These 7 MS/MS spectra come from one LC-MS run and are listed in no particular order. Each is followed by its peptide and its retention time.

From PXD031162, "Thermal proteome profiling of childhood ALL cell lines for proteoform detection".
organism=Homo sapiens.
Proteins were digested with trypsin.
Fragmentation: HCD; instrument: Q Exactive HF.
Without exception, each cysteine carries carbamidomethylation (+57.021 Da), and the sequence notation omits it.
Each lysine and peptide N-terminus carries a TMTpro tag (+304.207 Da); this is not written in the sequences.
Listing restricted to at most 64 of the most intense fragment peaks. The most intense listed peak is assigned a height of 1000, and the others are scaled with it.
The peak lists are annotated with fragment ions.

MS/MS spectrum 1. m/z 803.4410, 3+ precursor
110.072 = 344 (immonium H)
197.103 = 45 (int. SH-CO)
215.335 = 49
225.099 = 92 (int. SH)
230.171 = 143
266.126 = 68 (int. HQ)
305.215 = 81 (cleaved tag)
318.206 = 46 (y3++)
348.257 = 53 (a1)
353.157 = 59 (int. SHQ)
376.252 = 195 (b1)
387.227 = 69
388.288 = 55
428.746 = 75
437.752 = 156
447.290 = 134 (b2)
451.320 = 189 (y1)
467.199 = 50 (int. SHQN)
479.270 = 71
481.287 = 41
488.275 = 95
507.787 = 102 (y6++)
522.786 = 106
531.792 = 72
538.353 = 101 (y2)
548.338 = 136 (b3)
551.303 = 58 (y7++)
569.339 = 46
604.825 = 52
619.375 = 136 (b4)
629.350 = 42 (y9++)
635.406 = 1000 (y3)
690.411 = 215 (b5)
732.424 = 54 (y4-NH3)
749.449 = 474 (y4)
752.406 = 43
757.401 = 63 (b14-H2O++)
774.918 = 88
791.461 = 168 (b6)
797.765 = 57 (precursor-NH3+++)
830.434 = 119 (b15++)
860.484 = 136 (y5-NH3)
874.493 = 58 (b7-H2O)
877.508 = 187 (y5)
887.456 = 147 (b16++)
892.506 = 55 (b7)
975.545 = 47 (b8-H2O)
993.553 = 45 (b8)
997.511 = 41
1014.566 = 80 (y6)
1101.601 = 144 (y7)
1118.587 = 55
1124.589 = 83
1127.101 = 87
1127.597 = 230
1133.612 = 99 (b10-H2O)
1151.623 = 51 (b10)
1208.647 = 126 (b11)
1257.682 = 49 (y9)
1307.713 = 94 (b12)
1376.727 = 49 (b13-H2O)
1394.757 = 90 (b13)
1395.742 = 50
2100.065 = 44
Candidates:
* AATAATTTSAGVSHQNPSK [0.99]
Recorded at 23.0 min

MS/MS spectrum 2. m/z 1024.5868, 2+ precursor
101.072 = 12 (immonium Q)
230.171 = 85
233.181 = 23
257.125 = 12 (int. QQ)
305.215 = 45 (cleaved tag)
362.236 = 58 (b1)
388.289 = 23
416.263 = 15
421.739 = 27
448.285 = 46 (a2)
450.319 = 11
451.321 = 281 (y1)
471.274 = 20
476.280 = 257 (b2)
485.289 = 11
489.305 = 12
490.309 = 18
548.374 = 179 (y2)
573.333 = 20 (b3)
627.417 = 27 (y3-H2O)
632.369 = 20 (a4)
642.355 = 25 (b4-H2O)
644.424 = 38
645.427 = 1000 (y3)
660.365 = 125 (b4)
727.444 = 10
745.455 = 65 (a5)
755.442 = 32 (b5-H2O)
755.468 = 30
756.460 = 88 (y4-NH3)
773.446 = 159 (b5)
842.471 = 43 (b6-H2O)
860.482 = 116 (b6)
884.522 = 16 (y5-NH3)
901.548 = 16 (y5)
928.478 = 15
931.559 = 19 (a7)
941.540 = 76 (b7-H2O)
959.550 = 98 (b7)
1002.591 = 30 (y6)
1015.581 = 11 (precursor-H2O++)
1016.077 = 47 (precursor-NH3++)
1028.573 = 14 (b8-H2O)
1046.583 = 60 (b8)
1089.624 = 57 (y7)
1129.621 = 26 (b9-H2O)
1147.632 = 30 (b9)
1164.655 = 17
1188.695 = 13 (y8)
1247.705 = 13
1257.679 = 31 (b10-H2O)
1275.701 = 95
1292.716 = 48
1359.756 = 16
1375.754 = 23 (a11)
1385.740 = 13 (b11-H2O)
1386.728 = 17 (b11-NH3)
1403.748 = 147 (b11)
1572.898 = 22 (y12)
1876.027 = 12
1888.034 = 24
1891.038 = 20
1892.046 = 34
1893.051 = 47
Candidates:
* GNPSISVSTQQPPK [0.99]
Recorded at 32.0 min

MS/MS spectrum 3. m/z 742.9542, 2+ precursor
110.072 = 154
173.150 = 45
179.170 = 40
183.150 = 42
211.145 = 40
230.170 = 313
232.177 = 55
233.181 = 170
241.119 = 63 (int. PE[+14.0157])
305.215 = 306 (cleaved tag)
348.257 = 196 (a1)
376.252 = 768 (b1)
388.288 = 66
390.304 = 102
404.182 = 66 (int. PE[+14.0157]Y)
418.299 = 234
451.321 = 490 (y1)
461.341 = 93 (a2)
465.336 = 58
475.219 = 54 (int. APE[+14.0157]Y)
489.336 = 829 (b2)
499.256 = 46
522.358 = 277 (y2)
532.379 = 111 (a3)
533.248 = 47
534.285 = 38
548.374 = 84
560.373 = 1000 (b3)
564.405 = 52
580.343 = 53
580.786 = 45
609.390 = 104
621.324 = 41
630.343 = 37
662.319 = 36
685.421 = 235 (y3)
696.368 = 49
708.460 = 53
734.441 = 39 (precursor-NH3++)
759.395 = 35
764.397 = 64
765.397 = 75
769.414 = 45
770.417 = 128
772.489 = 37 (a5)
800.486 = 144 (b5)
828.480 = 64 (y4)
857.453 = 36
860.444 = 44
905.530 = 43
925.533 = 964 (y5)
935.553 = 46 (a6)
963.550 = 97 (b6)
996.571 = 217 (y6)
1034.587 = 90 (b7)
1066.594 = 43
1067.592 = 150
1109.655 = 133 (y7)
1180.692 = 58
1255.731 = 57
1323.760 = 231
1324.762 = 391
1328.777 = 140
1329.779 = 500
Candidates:
* ALAPE[+14.0157]YAK [0.90]
Recorded at 37.3 min

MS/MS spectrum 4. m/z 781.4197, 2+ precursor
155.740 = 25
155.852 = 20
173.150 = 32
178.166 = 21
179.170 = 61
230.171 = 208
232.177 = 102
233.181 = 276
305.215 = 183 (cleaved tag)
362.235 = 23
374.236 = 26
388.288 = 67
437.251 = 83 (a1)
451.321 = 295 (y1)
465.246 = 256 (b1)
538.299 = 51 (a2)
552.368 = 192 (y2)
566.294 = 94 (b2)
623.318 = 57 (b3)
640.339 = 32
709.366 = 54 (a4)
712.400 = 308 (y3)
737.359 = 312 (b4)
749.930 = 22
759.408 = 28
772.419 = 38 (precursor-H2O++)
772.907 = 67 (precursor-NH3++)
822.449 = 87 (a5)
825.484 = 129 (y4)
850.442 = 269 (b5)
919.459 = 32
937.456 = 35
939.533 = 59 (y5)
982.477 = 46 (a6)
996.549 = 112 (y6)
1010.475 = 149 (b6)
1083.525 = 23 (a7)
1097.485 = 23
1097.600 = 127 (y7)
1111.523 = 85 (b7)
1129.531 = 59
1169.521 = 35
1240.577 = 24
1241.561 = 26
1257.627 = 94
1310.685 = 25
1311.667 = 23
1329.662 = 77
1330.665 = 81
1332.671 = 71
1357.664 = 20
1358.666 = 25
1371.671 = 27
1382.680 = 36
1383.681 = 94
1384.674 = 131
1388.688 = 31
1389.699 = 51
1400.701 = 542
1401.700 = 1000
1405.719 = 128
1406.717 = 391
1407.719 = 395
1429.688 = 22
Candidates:
* CTGNLCTK [0.99]
Recorded at 26.2 min

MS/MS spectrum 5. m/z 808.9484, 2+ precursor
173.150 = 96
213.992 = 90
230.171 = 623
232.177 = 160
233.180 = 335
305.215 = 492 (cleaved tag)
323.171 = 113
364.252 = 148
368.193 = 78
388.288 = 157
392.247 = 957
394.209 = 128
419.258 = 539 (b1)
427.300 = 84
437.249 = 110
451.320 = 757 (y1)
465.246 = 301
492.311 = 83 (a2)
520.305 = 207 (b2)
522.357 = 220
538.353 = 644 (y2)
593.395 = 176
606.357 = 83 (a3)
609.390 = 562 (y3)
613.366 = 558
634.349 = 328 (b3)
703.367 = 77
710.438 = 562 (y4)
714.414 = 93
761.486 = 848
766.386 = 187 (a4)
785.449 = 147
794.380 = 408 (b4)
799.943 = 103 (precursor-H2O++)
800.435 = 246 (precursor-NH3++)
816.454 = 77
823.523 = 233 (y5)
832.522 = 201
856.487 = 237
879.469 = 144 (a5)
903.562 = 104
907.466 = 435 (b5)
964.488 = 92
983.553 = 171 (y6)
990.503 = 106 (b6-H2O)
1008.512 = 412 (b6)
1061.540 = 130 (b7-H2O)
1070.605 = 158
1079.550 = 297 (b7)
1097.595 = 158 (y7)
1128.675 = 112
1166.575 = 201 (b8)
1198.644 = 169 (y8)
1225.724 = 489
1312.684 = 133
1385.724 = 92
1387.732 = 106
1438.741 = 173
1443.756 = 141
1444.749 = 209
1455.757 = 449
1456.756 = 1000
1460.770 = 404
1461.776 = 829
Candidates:
* NTNCLTASK [0.99]
Recorded at 26.9 min

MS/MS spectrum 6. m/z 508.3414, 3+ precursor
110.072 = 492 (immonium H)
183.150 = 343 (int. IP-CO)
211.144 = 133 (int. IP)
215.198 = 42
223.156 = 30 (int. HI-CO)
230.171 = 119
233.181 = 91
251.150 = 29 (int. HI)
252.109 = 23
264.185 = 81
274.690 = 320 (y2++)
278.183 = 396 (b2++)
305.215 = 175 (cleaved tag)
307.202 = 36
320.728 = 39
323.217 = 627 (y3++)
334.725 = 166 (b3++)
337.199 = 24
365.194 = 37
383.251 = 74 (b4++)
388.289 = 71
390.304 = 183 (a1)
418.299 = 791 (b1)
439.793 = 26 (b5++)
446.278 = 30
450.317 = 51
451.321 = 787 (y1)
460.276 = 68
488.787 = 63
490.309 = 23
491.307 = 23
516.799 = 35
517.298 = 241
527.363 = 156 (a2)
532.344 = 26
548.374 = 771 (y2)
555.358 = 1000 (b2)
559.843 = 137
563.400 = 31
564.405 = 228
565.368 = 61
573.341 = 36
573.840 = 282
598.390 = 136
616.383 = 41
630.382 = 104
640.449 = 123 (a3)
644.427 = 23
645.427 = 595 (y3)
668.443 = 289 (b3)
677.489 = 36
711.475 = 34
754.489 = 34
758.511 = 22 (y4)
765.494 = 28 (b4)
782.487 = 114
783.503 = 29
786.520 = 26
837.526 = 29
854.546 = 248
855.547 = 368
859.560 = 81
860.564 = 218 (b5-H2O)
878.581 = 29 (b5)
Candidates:
* IHIPLPPK [0.90]
Recorded at 41.4 min

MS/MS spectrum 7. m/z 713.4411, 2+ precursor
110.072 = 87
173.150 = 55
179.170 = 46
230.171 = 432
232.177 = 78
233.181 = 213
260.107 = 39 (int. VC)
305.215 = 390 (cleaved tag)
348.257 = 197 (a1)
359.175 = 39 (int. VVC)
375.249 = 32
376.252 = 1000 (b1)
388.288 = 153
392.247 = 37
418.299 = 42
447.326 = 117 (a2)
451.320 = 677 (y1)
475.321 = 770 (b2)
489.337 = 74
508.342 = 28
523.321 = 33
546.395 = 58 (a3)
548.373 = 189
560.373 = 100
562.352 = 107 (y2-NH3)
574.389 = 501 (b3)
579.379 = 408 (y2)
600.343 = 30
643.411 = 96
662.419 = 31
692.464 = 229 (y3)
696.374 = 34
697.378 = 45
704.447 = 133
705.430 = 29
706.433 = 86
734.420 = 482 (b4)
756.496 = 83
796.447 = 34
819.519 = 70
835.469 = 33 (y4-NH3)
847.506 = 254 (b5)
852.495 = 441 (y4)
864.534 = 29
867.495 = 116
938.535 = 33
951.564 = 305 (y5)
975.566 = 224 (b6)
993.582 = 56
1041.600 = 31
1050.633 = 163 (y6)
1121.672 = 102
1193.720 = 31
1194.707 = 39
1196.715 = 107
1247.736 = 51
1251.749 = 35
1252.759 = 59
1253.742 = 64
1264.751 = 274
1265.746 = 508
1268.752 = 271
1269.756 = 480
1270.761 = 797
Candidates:
* AVVCIQK [0.99]
Recorded at 35.6 min